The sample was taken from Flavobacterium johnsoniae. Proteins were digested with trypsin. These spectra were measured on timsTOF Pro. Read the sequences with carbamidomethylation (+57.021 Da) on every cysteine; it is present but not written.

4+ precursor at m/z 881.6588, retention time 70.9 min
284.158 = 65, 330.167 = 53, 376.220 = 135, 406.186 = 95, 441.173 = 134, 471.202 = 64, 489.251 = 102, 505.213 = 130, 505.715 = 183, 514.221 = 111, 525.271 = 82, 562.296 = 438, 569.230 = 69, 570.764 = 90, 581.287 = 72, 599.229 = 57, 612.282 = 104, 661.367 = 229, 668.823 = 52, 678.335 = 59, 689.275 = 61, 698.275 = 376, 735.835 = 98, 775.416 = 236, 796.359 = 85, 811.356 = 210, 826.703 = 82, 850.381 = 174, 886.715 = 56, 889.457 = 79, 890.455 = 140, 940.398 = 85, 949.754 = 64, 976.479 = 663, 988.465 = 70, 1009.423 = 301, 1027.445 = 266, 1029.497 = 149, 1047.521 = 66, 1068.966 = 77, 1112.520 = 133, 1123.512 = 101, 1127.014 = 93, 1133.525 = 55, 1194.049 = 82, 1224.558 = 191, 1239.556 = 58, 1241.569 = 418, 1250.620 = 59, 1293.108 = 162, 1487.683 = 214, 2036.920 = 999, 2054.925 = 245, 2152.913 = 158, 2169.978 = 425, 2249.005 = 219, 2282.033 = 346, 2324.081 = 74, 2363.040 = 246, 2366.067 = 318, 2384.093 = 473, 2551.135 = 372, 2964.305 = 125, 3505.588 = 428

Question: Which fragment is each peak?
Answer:
376.220 → y4
562.296 → y5 +W
661.367 → y6 +V
775.416 → y7 +N
889.457 → y8 +N
976.479 → y9 +S
1047.521 → y10 +A
581.287 → y11++ +N
1487.683 → y14 +PDN
2054.925 → y19
2169.978 → y20 +D
2384.093 → y22 +TL
569.230 → b5
698.275 → b6 +E
811.356 → b7 +I
406.186 → b7++
940.398 → b8 +E
1027.445 → b9 +S
514.221 → b9++
570.764 → b10++ +I
1241.569 → b11 +T
2036.920 → b18
2249.005 → b20 +PD
2363.040 → b21 +N
1029.497 → y10-H2O
735.835 → y14-NH3++
2152.913 → y20-NH3
1133.525 → y21-NH3++
2366.067 → y22-H2O
1009.423 → b9-H2O
505.213 → b9-H2O++
505.715 → b9-NH3++
1123.512 → b10-NH3
1224.558 → b11-NH3
612.282 → b11-H2O++
668.823 → b12-H2O++
330.167 → internal IES
441.173 → internal PDNN
471.202 → internal DHAF

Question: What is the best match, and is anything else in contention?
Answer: HNSTEEIESITLDPDHAFPDNNASNNVWTAGK, probability 99%

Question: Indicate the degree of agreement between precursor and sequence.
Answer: Using the theoretical m/z of 881.6554, one obtains an error of +3.9 ppm.

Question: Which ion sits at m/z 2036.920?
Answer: Ion: b18. m/z: 2036.920. Corresponds to the first 18 residues (HNSTEEIESITLDPDHAF), charge 1+.